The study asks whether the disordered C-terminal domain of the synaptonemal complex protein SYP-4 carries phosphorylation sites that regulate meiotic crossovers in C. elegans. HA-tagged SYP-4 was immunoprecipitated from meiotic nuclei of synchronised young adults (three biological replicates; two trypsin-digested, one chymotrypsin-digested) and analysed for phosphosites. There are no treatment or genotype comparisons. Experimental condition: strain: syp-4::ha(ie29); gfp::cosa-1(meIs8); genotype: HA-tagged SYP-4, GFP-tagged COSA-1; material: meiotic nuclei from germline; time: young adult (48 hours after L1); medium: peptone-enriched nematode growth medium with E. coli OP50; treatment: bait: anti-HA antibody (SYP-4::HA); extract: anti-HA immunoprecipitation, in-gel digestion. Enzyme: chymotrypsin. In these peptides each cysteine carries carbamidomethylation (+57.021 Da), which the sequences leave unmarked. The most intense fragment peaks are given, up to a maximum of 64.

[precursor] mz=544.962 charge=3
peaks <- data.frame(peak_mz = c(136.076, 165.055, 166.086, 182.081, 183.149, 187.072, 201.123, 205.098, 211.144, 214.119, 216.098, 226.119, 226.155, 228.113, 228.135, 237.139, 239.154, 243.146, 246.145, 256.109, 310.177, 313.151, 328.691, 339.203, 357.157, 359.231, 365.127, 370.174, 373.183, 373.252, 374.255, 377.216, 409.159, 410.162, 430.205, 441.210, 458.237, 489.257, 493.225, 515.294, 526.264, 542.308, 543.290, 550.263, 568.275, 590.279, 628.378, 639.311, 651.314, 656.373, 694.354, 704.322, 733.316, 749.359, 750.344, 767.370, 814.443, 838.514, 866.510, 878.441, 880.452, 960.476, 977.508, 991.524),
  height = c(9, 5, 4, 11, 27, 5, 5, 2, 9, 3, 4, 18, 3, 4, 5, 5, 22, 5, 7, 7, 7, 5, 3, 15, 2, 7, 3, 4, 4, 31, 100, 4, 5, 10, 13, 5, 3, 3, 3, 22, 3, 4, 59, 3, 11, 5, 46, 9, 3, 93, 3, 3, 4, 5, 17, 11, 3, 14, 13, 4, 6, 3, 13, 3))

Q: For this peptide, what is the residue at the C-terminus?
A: Tyrosine (Y)

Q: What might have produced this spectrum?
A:
1) RSEGIIPIQAGSNKY	0.99

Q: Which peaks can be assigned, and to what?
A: 136.076 (imm. Y), 182.081 (y1), 183.149 (int. IP-CO), 187.072 (int. EG), 211.144 (int. IP), 216.098 (int. AGS), 243.146 (int. NK), 310.177 (y2), 328.691 (b6²⁺), 339.203 (int. PIQ), 373.183 (b3), 377.216 (b7²⁺), 430.205 (b4), 489.257 (y9²⁺), 515.294 (a5), 526.264 (b5-NH3), 543.290 (b5), 550.263 (y5-H2O), 568.275 (y5), 628.378 (a6), 639.311 (y6), 656.373 (b6), 749.359 (y7-H2O), 750.344 (y7-NH3), 767.370 (y7), 838.514 (a8), 866.510 (b8), 880.452 (y8), 960.476 (y9-NH3), 977.508 (y9)

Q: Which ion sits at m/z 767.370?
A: The peak at m/z 767.370 is the ion y7, which here means the last 7 residues (QAGSNKY), charge 1+.

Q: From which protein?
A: Calponin-like protein OV9M (clik-1, Q23050), residues 98 to 112.

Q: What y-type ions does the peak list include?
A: y1, y2, y5, y6, y7, y8 and y9.

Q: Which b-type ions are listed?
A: b3, b4, b5, b6, b7 and b8.